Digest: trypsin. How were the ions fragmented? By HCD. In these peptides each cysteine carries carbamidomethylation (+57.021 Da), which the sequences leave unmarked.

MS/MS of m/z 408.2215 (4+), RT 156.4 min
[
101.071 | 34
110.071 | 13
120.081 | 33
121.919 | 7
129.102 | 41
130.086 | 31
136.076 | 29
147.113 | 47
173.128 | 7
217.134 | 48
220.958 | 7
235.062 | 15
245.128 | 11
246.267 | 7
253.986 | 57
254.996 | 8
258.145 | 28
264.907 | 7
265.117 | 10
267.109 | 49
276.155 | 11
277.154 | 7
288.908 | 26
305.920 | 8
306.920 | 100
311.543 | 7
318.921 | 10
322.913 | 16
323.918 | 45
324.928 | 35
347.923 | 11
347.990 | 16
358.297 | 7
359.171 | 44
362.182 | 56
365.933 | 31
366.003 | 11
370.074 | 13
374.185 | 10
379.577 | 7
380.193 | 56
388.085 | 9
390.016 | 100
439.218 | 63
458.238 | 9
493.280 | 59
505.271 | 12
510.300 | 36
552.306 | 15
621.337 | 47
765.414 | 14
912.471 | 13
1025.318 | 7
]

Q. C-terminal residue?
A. Lysine, written K.

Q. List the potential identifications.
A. HELLQPFNVLYEK
Reliability: 99%

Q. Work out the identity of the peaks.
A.
y1	147.113
y2	276.155
y3	439.218
y4	552.306
y6	765.414
y8^2	505.271
b2	267.109
b3	380.193
b4	493.280
b5	621.337
y1-H2O	129.102
y1-NH3	130.086
y2-H2O	258.145
b3-H2O	362.182
int(PF-CO)	217.134
int(PF)	245.128
int(LY)	277.154
int(PFN)	359.171
int(PFNV)	458.238
Imm-Q	101.071
Imm-H	110.071
Imm-F	120.081
Imm-Y	136.076

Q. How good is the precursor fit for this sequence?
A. The theoretical value, m/z 408.2213, yields a relative error of +0.4 ppm.

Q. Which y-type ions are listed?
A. y1, y2, y3, y4, y6 and y8.

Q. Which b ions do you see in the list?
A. b2, b3, b4 and b5.